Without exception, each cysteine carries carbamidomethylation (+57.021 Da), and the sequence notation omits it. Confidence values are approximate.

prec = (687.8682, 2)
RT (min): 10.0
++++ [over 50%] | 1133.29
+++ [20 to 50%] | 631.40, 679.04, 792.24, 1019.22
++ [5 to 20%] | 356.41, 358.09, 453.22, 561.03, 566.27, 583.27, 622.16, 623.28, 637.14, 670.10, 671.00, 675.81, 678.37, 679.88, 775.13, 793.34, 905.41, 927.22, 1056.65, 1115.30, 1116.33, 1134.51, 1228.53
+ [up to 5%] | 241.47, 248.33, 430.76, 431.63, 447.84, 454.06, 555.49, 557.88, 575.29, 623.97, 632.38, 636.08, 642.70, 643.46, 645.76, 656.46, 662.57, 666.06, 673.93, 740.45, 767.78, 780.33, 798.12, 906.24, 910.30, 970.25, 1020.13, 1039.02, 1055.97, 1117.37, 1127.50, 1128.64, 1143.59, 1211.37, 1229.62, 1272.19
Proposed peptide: IKNNINTEEATK (prob. 99%)
Precursor mass error: +4.9 ppm; Intensity explained: 58%; Backbone bonds with an ion: 9 of 11; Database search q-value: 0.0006; Protein: Restriction endonuclease type I HsdR N-terminal domain-containing protein (C8U37_10572, A0A2T5IMY4); Observed mass: 1373.722 Da
Labelled peaks: 678.37 is y6, 792.24 is y7, 905.41 is y8, 1019.22 is y9, 1133.29 is y10, 631.40 is y11^2+, 583.27 is b5, 1056.65 is b9, 1127.50 is b10, 1228.53 is b11, 775.13 is y7-NH3, 566.27 is b5-NH3, 780.33 is b7-H2O, 910.30 is b8-NH3, 679.04 is prec-H2O^2+, 793.34 is y7 isotope, 906.24 is y8 isotope, 1020.13 is y9 isotope, 1229.62 is b11 isotope

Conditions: Sample source (organism): Trichococcus patagoniensis. The sample: strain: DSM 18806T; material: cells; treatment: growth at 0 °C; extract: French press lysate, in-gel tryptic digest; fraction: gel slice c. The protein sample was treated with trypsin for digestion. Spectra from LTQ Orbitrap, fragmentation method CID. The fragment scans are low resolution (about ±0.5 m/z).